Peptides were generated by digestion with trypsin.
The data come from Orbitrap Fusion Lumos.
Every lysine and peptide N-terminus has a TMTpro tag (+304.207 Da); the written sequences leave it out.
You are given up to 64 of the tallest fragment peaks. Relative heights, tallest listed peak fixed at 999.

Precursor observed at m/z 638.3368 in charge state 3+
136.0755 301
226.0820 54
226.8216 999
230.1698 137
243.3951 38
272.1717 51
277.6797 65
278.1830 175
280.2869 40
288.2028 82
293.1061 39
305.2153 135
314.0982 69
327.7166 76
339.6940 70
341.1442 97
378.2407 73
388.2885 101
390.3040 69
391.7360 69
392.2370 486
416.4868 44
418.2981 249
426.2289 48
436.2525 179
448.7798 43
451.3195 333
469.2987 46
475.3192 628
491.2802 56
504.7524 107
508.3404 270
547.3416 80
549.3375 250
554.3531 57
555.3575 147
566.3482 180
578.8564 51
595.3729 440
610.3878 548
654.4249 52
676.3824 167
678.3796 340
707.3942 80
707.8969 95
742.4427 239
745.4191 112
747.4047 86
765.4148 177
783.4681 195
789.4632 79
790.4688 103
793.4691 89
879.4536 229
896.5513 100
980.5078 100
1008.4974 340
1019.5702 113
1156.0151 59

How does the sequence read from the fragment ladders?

The precursor at m/z 638.3368 with charge 3+ has a neutral mass of 1911.989 Da.

Series: y; read from: C-terminus; start: water plus a proton (19.018):
y1 451.3195: +432.3017 = K(+304.21)
y2 508.3404: +57.0209 = G
y3 595.3729: +87.0325 = S
y4 742.4427: +147.0698 = F
Gap between the last y ion and the whole peptide (MH+): 1170.55 = a gap (residues unknown)

b ladder, starting at 1.007 for a proton, read from the N-terminus:
b1 436.2525: +435.2452 = M with the terminal +304.21
b2 549.3375: +113.0850 = L/I
b3 678.3796: +129.0421 = perhaps E
b4 765.4148: +87.0352 = S
b5 879.4536: +114.0388 = N
b6 1008.4974: +129.0438 = E

The complement of y 742.4427 lies 163.06 from b 1008.4974: Y

These steps get as far as ML<129.0421>SNEYFSGK, leaving the gaps open. I and L are not distinguished.

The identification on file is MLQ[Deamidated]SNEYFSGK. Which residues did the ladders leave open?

Q[Deamidated] weighs 129.043, for the gap of 129.0421.
Its calculated mass is 1911.990 Da, and the precursor gives 1911.989.

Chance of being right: 99%
Peak annotations:
- 451.3195: y1
- 508.3404: y2
- 595.3729: y3
- 742.4427: y4
- 436.2525: b1
- 549.3375: b2
- 678.3796: b3
- 765.4148: b4
- 879.4536: b5
- 1008.4974: b6
- 747.4047: b4-H2O
- 980.5078: a6
- 136.0755: imm(Y)
- 305.2153: cleaved tag